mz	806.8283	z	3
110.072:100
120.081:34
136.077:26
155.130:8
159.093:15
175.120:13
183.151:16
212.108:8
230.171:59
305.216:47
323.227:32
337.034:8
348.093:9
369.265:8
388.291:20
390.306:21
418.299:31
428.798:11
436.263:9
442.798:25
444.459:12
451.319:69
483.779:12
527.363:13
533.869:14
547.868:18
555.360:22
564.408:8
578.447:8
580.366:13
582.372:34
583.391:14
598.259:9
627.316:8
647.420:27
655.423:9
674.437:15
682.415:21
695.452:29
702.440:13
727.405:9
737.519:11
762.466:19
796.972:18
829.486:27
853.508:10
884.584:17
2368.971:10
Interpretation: [+304.2071]-K[+304.2071]FPLAQTESLLMK[+304.2071]
Conf.: 99%
Mods: a TMTpro tag on the N-terminus, a TMTpro tag on K1 and a TMTpro tag on K13; Molecular formula: C93[13C]21H191N19[15N]6O28S; Mass error: +3.8 ppm; Protein match: Lysosomal-trafficking regulator (Lyst, P97412); Residues the ladder does not order: P3-L4, T7-E8, S9-L10
Fragment matches:
F immonium: 120.081
cleaved tag: 305.216
b1 2+: 369.265
b2 2+: 442.798
y1: 451.319
b4 2+: 547.868
y2: 582.372
b5 2+: 583.391
b6 2+: 647.420
y3: 695.452
b1: 737.519
b8 2+: 762.466
b9-H2O 2+: 796.972
b10-H2O 2+: 853.508
b2: 884.584

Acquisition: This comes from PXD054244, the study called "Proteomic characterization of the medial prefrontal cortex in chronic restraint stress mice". Sample: Mus musculus. Enzyme: trypsin. Measurements were performed with Orbitrap Fusion Lumos as the instrument.